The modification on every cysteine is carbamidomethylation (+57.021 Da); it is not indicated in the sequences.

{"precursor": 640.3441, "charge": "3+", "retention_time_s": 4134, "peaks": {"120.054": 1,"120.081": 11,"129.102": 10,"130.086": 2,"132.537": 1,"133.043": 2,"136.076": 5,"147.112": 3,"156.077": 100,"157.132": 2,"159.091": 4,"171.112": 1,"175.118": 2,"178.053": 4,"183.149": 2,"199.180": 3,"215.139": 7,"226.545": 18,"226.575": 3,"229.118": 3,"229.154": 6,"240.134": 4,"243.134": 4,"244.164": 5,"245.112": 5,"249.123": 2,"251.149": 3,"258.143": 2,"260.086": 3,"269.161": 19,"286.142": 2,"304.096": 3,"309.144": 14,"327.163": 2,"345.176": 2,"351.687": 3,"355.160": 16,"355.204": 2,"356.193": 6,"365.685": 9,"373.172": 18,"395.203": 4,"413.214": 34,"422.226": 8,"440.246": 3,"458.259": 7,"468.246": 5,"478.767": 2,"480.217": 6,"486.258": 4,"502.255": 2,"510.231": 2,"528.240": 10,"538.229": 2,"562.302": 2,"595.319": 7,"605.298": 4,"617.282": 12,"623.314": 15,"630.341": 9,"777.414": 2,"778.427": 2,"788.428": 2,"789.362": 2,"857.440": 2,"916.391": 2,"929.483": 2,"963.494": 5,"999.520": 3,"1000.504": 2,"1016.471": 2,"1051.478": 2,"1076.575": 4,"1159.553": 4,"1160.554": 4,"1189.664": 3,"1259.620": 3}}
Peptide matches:
- HGGIDHILIWFPEKEK: 0.99
Mods: none
Precursor error: +0.2 ppm
Matched intensity: 22%
Bonds covered: 8 of 15
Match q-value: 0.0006
From protein: DUF4438 domain-containing protein (CBS1_09880, A0AAE5XDD6)
Residues: 117-132
Organism: Fervidobacterium changbaicum
Residues the ladder does not order: H1-D5, P12-E15
Peak labels: F immonium 120.081; y1-H2O+ 129.102; y1-NH3+ 130.086; y1+ 147.112; W immonium 159.091; y2-H2O+ 258.143; GID internal 286.142; b6++ 309.144; b7++ 365.685; b8++ 422.226; b9++ 478.767; b5+ 480.217; b6+ 617.282; y5+ 630.341; y6+ 777.414; y7+ 963.494; y8+ 1076.575; y9+ 1189.664

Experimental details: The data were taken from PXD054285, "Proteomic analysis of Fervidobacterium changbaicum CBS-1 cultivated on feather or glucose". Organism(s): Fervidobacterium changbaicum. Sample conditions: strain: CBS-1; genome: CP026721. The digest was prepared with trypsin. Measured on Orbitrap Exploris 480.